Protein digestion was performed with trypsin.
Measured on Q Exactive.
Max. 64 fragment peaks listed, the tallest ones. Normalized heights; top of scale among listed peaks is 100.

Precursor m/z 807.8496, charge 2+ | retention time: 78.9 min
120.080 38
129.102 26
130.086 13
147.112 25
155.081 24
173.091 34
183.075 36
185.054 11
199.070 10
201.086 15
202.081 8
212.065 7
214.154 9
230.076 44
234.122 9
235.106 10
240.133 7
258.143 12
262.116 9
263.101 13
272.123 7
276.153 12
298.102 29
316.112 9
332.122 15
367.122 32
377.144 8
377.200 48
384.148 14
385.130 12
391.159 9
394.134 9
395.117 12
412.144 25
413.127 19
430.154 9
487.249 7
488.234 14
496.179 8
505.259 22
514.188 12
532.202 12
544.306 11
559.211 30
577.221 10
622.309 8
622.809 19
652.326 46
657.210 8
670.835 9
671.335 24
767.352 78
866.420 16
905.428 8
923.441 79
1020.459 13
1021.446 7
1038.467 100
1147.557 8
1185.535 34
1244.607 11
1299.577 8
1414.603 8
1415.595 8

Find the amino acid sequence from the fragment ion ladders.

From precursor m/z 807.8496 and charge 2+, the neutral mass comes to 1613.685 Da.

Take water plus a proton (19.018) as the start and read the y series from the C-terminus:
y1 147.112: +128.094 = K
y2 276.153: +129.041 = E
y3 377.200: +101.047 = T
y4 505.259: +128.059 = Q
y5 652.326: +147.067 = F
y6 767.352: +115.026 = D
y7 866.420: +99.068 = V
y8 923.441: +57.021 = G
y9 1038.467: +115.026 = D
y10 1185.535: +147.068 = F
y11 1299.577: +114.042 = N
y12 1414.603: +115.026 = D
MH+ exceeds the last y ion by 200.09, corresponding to possibly A + E

The b-ion series, read from the N-terminus, with a start of 1.007 (one proton):
b2 201.086: +200.079 = possibly A + E
b3 316.112: +115.026 = D
b4 430.154: +114.042 = N
b5 577.221: +147.067 = F

Sequence with mass gaps: [gap 200.079]DNFDGVDFQTEK.

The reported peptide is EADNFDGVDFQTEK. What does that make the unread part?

The gap of 200.079 is EA, calculated 200.080.
The peptide's calculated mass is 1613.685 Da.

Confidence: 0.99
Fragment assignments: 120.080 [imm. F] | 129.102 [y1-H2O] | 130.086 [y1-NH3] | 147.112 [y1] | 173.091 [a2] | 183.075 [b2-H2O] | 201.086 [b2] | 202.081 [internal DN-CO] | 230.076 [internal DN] | 234.122 [internal NF-CO] | 235.106 [internal FD-CO] | 258.143 [y2-H2O] | 262.116 [internal NF] | 263.101 [internal FD] | 272.123 [internal DGV] | 276.153 [y2] | 298.102 [b3-H2O] | 316.112 [b3] | 377.144 [internal DNF] | 377.200 [y3] | 391.159 [internal DFQ] | 412.144 [b4-H2O] | 413.127 [b4-NH3] | 430.154 [b4] | 487.249 [y4-H2O] | 488.234 [y4-NH3] | 505.259 [y4] | 559.211 [b5-H2O] | 577.221 [b5] | 652.326 [y5] | 767.352 [y6] | 866.420 [y7] | 905.428 [y8-H2O] | 923.441 [y8] | 1020.459 [y9-H2O] | 1021.446 [y9-NH3] | 1038.467 [y9] | 1185.535 [y10] | 1299.577 [y11] | 1414.603 [y12] | 1415.595 [y12 13C]